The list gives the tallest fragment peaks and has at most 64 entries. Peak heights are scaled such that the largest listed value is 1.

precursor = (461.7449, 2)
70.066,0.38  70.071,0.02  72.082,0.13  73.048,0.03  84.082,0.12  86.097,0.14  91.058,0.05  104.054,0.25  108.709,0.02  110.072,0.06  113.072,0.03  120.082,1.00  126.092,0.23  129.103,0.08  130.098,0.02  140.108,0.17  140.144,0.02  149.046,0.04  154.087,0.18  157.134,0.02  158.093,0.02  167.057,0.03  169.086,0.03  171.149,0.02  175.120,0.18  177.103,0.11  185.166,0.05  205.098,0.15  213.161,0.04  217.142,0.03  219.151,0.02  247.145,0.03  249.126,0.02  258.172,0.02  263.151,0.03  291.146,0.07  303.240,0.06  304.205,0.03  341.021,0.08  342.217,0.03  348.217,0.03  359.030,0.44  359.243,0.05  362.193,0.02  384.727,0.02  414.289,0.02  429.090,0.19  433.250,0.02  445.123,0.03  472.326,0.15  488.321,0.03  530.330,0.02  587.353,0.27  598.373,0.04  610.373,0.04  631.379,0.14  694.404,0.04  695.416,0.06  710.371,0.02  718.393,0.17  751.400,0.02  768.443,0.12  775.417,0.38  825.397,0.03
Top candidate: FGMDLK[+56.0262]R
Confidence: fairly confident
Molecular formula: C41H67N11O11S; Error: +1.1 ppm; Cleavages seen: 6 of 6; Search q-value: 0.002; Protein's organism: Homo sapiens; Neutral mass: 921.475 Da
What each peak is:
86.097,Imm-L/I
104.054,Imm-M
120.082,Imm-F
158.093,y1-NH3+
175.120,y1+
177.103,a2+
205.098,b2+
342.217,y2-NH3+
359.243,y2+
472.326,y3+
587.353,y4+
718.393,y5+
775.417,y6+

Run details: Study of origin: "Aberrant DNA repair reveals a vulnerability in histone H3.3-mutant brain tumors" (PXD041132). The sample was sourced from Homo sapiens. Conditions of this sample: strain: U2OS; material: cells (histone gel bands from total extract). The digestion used trypsin. Spectra were recorded on Q Exactive HF using HCD fragmentation.